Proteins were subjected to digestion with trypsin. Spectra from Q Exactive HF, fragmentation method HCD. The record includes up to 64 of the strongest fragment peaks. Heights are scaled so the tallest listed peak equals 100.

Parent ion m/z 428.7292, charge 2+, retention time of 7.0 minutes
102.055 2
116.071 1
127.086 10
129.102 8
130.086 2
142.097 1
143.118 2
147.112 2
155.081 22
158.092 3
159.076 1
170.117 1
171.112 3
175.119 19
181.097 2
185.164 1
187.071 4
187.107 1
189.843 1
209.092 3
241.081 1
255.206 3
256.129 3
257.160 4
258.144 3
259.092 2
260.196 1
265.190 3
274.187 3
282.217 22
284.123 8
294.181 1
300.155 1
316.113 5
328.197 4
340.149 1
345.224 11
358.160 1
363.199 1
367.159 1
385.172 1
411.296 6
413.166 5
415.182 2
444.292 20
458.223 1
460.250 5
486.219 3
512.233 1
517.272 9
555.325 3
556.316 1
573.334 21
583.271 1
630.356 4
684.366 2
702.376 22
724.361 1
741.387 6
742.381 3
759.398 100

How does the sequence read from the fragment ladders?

The precursor, m/z 428.7292 with charge state 2+, has neutral mass 855.444 Da.

Series: y; read from: C-terminus; start: water plus a proton (19.018):
y1 175.119: +156.101 = R
y2 274.187: +99.068 = V
y3 345.224: +71.037 = A
y4 444.292: +99.068 = V
y5 573.334: +129.042 = E
y6 702.376: +129.042 = E
y7 759.398: +57.022 = G
Last y ion to whole peptide (MH+): 97.05 = P

We read the b series from the N-terminus, starting from a proton (1.007):
b2 155.081: +154.074 = a gap, perhaps G + P
b3 284.123: +129.042 = E
b4 413.166: +129.043 = E
b5 512.233: +99.067 = V
b6 583.271: +71.038 = A
Step from the final b ion to the whole peptide (MH+ - H2O): 255.17 = a gap, perhaps R + V

Matched peptide: PGEEVAVR. Calculated mass: 855.445 Da.

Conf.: 99%
Identified fragments: y(1) (175.119), y(2) (274.187), y(3) (345.224), y(4) (444.292), y(5) (573.334), y(6) (702.376), y(7) (759.398), b(2) (155.081), b(3) (284.123), b(4) (413.166), b(5) (512.233), b(6) (583.271), y(1)-NH3 (158.092), y(2)-NH3 (257.160), y(3)-NH3 (328.197), y(5)-H2O (555.325), y(6)-H2O (684.366), y(7)-H2O (741.387), a(2) (127.086), a(3) (256.129), a(4) (385.172), internal VA-CO (143.118), internal GE-CO (159.076), internal VA (171.112), internal GE (187.071), internal EE-H2O (241.081), internal EE (259.092), internal EVA (300.155), internal GEE (316.113), internal EEV-H2O (340.149), internal EEV (358.160), internal GEEV (415.182), imm E (102.055)